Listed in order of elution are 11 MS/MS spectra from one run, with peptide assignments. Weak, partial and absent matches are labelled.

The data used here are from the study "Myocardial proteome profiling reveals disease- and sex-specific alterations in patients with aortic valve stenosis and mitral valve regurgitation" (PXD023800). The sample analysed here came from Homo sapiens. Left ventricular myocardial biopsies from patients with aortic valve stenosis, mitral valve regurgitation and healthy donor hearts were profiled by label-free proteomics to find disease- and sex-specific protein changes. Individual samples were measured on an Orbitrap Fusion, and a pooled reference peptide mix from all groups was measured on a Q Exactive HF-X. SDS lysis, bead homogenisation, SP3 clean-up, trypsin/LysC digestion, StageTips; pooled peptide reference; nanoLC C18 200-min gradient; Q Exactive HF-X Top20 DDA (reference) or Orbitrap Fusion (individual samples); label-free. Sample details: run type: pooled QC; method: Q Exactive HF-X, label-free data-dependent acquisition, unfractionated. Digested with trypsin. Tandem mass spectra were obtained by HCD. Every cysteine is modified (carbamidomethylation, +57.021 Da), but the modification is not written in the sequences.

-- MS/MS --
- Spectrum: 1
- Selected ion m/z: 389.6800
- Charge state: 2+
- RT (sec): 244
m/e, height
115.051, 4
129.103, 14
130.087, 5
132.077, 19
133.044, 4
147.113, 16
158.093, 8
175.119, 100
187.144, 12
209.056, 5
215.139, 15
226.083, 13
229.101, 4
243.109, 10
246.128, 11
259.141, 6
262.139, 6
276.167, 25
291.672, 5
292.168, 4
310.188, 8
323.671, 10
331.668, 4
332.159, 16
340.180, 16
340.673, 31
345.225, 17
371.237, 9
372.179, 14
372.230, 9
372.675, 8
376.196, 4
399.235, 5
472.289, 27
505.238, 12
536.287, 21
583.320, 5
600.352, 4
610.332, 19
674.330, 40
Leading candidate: unknown
Precursor neutral mass: 777.345 Da

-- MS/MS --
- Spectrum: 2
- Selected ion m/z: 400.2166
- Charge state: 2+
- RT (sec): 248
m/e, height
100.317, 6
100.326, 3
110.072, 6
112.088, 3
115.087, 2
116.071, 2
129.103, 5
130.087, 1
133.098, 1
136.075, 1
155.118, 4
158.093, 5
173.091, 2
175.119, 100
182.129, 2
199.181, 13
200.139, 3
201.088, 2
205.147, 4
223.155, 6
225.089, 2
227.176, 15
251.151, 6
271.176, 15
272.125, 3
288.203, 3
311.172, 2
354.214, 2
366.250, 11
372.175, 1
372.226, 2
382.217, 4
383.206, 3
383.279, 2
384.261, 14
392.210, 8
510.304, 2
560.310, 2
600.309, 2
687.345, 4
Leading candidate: none found
Precursor neutral mass: 798.419 Da

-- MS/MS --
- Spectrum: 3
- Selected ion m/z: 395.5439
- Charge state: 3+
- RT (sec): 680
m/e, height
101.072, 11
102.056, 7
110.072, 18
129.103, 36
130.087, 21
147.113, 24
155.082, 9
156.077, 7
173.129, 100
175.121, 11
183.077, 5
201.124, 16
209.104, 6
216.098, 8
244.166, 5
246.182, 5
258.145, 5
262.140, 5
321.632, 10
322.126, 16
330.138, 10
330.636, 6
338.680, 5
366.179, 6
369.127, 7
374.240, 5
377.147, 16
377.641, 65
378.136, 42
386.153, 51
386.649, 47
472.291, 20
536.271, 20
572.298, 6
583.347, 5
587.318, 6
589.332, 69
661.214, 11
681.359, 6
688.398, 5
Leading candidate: no reliable match
Precursor neutral mass: 1183.610 Da

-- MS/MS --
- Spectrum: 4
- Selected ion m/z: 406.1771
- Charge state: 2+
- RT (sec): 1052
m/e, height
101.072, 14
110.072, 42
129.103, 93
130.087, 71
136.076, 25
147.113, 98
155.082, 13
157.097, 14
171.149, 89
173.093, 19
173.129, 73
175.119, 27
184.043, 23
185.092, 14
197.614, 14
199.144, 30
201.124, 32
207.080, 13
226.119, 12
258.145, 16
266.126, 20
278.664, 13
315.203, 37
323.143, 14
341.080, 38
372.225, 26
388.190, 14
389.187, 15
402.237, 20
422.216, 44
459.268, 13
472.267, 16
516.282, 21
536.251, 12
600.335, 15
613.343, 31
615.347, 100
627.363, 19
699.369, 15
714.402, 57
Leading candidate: unidentified
Precursor neutral mass: 810.340 Da

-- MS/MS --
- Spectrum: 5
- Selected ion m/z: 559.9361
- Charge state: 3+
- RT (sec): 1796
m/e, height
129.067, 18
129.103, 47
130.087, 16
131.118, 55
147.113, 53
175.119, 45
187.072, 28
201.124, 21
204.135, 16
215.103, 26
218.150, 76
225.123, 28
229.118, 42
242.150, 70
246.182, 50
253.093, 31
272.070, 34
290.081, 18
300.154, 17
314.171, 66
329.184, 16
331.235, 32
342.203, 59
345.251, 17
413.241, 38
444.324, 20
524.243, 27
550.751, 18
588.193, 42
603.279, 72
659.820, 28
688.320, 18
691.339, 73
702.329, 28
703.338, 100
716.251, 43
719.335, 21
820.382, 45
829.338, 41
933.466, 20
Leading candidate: none found
Precursor neutral mass: 1676.786 Da

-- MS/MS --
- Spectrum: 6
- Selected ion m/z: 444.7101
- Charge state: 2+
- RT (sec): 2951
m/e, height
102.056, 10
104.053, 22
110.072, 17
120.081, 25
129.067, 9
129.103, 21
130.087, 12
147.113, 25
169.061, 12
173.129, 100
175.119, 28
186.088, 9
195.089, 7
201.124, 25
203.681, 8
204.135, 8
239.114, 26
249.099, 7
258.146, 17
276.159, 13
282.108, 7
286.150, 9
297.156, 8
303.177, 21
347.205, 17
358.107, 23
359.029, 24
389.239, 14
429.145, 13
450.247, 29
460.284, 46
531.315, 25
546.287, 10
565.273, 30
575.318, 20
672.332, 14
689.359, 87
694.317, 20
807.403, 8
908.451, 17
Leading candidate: unidentified
Precursor neutral mass: 887.406 Da
Part of the spectrum fits: GQTHTLEDFQR/3 at m/z 444.55, with y1 175.119; b2 186.088; y2 303.177; y3 450.247; y4 565.273; y5 694.317; y6 807.403; y7 908.451

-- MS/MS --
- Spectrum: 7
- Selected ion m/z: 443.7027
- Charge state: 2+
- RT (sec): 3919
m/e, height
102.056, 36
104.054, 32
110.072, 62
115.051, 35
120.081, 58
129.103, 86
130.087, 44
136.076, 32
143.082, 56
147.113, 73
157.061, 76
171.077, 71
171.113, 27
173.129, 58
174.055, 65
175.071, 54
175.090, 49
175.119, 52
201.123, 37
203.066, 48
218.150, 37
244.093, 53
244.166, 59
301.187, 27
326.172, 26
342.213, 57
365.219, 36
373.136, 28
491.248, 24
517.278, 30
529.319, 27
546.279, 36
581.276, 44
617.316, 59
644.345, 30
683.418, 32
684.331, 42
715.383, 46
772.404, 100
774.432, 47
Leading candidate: unknown
Precursor neutral mass: 885.391 Da

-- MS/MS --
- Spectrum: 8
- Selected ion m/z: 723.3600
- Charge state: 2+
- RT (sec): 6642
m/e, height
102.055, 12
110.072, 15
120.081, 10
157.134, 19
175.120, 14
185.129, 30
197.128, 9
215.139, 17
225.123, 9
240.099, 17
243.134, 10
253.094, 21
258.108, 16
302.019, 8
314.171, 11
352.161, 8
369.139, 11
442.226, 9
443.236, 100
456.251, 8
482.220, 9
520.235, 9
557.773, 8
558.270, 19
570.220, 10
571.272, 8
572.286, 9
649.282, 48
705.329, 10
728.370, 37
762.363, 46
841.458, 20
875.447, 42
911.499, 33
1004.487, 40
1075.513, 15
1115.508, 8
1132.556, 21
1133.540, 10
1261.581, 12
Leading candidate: LEAAGESLEEEIR, probability 0.75
Precursor neutral mass: 1444.705 Da
Fragment assignments: y1 175.120; y7 875.447; y8 1004.487; y10 1132.556; b2 243.134; b3 314.171; b5 442.226; b6 571.272; y10-H2O^2+ 557.773; b2-H2O 225.123; a2 215.139; internal AGE-H2O 240.099; internal AGE 258.108; immonium E 102.055
Probably co-isolated: ELESM(ox)IGIDPGNR/2 at m/z 723.85, with y4 443.236; y7 728.370; y8 841.458; y10 1075.513

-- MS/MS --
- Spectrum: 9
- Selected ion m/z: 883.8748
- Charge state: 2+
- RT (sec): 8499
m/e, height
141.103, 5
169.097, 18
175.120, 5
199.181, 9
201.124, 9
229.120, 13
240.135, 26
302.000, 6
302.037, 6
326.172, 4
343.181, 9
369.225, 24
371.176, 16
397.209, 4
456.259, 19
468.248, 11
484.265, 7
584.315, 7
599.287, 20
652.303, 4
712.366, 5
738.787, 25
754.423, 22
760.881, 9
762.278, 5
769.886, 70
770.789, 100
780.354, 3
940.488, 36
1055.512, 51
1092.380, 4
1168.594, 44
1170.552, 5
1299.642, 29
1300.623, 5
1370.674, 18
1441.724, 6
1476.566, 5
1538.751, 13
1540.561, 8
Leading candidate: no peptide assigned
Precursor neutral mass: 1765.735 Da

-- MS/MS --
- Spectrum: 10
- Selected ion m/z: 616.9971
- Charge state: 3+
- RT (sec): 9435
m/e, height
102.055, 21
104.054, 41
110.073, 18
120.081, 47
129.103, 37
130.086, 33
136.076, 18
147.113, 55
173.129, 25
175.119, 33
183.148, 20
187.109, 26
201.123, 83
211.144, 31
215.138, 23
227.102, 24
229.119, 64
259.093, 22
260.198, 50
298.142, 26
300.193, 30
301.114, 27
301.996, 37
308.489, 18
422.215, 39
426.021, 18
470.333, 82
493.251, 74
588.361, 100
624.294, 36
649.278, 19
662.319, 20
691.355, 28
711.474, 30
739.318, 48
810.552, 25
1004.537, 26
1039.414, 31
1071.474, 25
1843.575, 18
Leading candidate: HGAGVAMDGQDVQLPLLK, probability 0.90
Theoretical neutral mass: 1847.9564 Da
Precursor error: +7.1 ppm
Bonds covered: 9 of 17
Source protein: von Willebrand factor (VWF, P04275)
Protein positions: 460-477
Protein's organism: Homo sapiens
Precursor neutral mass: 1847.969 Da
Order taken from the database: H1-V5, G9-D11, Q13-L14, P15-L16
Fragment assignments: y1 147.113; y2 260.198; y4 470.333; y6 711.474; y7 810.552; b5 422.215; b6 493.251; b7 624.294; b8 739.318; b11 1039.414; y1-H2O 129.103; y1-NH3 130.086; internal DGQ 301.114; immonium M 104.054; immonium H 110.073

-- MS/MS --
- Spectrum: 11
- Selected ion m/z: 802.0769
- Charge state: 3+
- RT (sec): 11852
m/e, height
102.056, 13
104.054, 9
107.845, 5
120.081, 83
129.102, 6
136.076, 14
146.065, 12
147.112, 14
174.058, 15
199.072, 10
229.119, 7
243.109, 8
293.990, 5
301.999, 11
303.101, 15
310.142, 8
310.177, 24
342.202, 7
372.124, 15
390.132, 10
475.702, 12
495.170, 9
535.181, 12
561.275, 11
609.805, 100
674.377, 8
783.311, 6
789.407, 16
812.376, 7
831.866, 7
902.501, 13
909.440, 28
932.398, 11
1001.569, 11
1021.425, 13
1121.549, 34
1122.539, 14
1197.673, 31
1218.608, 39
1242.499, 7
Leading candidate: (ac)-MESYDIIANQPVVIDNGSGVIK, probability 0.90
Theoretical neutral mass: 2403.1992 Da
Precursor error: +4.0 ppm
Bonds covered: 9 of 21
Source protein: Beta-centractin (ACTR1B, P42025)
Protein positions: 1-22
Protein's organism: Homo sapiens
Precursor neutral mass: 2403.209 Da
Order taken from the database: Y4-Q10, P11-V12, N16-I21
Fragment assignments: y1 147.112; y7 674.377; y8 789.407; y9 902.501; y10 1001.569; y12 1197.673; b1 174.058; b2 303.101; b3 390.132; y1-H2O 129.102; b3-H2O 372.124; b4-H2O 535.181; a1 146.065; internal DII 342.202; internal ESYD 495.170; immonium E 102.056; immonium M 104.054; immonium Y 136.076